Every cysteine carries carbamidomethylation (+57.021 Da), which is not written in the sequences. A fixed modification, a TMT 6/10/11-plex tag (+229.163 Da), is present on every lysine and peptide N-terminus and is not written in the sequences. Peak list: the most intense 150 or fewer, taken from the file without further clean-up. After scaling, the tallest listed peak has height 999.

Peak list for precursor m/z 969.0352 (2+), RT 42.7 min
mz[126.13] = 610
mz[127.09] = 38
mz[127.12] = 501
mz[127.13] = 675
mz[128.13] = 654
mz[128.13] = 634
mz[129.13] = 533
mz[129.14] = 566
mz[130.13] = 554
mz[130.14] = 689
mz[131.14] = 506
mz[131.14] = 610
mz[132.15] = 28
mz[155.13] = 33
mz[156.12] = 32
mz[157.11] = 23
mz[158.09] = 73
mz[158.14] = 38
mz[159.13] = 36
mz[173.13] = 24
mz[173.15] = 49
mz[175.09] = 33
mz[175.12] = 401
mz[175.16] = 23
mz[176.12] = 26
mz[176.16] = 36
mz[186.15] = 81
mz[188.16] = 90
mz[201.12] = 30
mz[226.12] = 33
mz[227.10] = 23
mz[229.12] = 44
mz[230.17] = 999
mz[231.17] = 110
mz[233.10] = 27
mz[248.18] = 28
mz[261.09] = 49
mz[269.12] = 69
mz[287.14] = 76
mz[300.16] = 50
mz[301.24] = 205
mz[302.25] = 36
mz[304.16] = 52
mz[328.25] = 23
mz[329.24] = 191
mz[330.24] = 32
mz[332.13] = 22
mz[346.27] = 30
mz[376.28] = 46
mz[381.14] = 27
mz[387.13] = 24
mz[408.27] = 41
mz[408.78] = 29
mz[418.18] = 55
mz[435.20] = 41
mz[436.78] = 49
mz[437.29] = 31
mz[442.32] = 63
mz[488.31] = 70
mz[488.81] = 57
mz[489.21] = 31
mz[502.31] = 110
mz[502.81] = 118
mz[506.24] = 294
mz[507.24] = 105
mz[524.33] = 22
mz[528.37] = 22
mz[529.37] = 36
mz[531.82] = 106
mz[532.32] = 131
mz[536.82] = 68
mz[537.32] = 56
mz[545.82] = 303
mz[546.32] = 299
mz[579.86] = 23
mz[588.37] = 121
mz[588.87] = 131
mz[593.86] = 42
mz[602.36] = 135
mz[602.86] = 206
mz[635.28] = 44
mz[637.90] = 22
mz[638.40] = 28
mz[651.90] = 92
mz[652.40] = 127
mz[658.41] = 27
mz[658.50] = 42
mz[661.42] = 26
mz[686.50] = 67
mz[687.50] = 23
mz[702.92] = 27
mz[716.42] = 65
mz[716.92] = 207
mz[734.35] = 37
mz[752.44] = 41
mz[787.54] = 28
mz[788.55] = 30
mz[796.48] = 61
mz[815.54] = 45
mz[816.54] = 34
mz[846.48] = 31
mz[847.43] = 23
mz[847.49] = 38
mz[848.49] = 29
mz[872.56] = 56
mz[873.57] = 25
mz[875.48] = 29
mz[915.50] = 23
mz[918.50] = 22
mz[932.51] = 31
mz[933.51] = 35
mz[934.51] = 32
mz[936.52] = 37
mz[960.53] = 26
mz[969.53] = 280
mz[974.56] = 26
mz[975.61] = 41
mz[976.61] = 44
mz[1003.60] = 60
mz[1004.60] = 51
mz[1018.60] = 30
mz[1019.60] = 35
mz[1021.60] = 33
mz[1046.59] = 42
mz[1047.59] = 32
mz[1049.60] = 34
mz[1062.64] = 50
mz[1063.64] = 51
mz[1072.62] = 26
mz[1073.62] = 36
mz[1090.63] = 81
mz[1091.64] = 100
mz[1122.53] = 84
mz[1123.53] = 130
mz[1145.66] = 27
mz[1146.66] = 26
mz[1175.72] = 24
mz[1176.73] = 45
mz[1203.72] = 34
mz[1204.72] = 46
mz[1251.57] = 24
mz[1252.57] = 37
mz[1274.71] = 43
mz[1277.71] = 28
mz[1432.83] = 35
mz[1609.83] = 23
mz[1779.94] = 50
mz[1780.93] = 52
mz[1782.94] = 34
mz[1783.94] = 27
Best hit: VKEGMSIVEAMER
P(correct): 99%
Modifications: only the fixed ones
Chemical formula: C77[13C]8H147N19[15N]2O25S2
Calculated monoisotopic mass: 1936.0527 Da
Precursor error: +1.6 ppm
Share of listed intensity explained: 73%
Bond coverage: 12 of 12
Neutral mass: 1936.056 Da
Fragment matches: tag reporter at 126.13 | tag reporter at 127.12 | tag reporter at 127.13 | tag reporter at 128.13 | tag reporter at 128.13 | tag reporter at 129.13 | tag reporter at 129.14 | tag reporter at 130.13 | tag reporter at 130.14 | tag reporter at 131.14 | tag reporter at 131.14 | tag reporter isotope at 132.15 | y1-H2O at 157.11 | y1-NH3 at 158.09 | y1 at 175.12 | y1 isotope at 176.12 | intact tag at 230.17 | intact tag isotope at 231.17 | y2-NH3 at 287.14 | internal-VEA at 300.16 | a1 at 301.24 | a1 isotope at 302.25 | y2 at 304.16 | b1 at 329.24 | b1 isotope at 330.24 | internal-EAM at 332.13 | y3-NH3 at 418.18 | y3 at 435.20 | y4-NH3 at 489.21 | y4 at 506.24 | y4 isotope at 507.24 | b6-H2O(2+) at 536.82 | b6-H2O(2+) isotope at 537.32 | b6(2+) at 545.82 | b6(2+) isotope at 546.32 | b7(2+) at 602.36 | y5 at 635.28 | b8(2+) at 651.90 | b8(2+) isotope at 652.40 | a2 at 658.50 | b2 at 686.50 | b2 isotope at 687.50 | b9(2+) at 716.42 | y6 at 734.35 | a3 at 787.54 | b3 at 815.54 | b3 isotope at 816.54 | y7 at 847.43 | b4 at 872.56 | b4 isotope at 873.57 | precursor-NH3(2+) at 960.53 | a5 at 975.61 | a5 isotope at 976.61 | b5 at 1003.60 | b5 isotope at 1004.60 | a6 at 1062.64 | a6 isotope at 1063.64 | b6-H2O at 1072.62 | b6 at 1090.63 | b6 isotope at 1091.64 | y10 at 1122.53 | a7 at 1175.72 | b7 at 1203.72 | b7 isotope at 1204.72 | y11 at 1251.57

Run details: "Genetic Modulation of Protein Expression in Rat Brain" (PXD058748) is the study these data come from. Source organism: Rattus norvegicus. Conditions of this sample: material: whole brain. For digestion, trypsin was used. Run on Orbitrap Fusion, fragmented with HCD.